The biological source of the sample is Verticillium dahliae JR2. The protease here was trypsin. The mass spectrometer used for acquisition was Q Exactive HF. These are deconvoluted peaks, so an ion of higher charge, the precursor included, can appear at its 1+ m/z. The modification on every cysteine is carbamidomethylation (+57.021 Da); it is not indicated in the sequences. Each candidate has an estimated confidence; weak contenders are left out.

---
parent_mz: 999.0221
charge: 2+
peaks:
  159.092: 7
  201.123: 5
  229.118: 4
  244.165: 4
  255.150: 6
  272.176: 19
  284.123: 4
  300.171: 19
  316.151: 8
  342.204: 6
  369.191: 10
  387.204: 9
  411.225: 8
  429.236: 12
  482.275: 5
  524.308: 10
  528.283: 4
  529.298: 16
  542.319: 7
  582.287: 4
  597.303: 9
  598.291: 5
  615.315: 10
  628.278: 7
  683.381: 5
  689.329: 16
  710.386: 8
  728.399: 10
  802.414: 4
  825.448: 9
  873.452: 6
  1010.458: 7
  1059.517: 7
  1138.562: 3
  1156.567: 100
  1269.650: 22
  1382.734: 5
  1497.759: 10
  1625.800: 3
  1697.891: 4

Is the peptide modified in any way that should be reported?
No.

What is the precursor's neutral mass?
A neutral mass of 1996.030 Da follows from (m/z − 1.00728) × 2.

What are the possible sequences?
WLSIDILPGEAICPDAVK
Confidence: 99%
Alternatives: none in contention

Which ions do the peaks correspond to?
mz,ion
1156.57,y11
1269.65,y12
272.18,a2
300.17,b2
689.33,y6
529.30,y5
429.24,int LSID
369.19,b3-H2O
1497.76,y14
615.32,b5
728.40,b6
387.20,b3
597.30,b5-H2O
710.39,b6-H2O
316.15,int SID
159.09,imm W
628.28,int PGEAIC
1059.52,y10
342.20,int IDI
873.45,y8
1382.73,y13
201.12,int LS
482.28,b4-H2O
802.41,y7
1697.89,y16
229.12,int ID
284.12,int PGE
1138.56,y11-H2O